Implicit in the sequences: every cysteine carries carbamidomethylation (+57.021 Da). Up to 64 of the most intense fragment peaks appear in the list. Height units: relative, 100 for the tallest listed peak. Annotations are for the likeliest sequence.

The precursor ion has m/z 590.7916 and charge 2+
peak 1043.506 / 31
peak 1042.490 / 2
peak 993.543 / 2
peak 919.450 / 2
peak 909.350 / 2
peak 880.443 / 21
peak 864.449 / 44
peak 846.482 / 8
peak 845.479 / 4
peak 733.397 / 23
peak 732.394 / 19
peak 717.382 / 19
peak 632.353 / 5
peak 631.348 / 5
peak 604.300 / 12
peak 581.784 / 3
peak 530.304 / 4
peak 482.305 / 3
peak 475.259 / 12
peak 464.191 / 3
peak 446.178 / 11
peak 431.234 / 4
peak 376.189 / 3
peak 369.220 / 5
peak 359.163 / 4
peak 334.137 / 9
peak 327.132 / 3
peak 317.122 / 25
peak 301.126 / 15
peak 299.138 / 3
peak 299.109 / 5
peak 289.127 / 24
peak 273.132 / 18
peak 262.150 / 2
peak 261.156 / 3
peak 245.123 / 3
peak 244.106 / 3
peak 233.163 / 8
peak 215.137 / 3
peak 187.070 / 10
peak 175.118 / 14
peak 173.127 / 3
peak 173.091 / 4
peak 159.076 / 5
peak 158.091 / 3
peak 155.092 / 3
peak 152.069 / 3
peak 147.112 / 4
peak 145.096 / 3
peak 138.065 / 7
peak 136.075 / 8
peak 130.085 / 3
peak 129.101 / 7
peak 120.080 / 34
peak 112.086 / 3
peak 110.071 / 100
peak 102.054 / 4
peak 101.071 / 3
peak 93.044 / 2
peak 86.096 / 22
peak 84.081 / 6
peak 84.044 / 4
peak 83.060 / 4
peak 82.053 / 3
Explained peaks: no assignments
Proposed peptide: none found

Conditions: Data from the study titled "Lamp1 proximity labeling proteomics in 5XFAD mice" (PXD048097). This sample is of Mus musculus origin. Conditions of this sample: treatment: proximity labeling with Lamp1 bait. Cleavage enzyme: trypsin. Spectra were acquired by HCD fragmentation; the instrument was Q Exactive.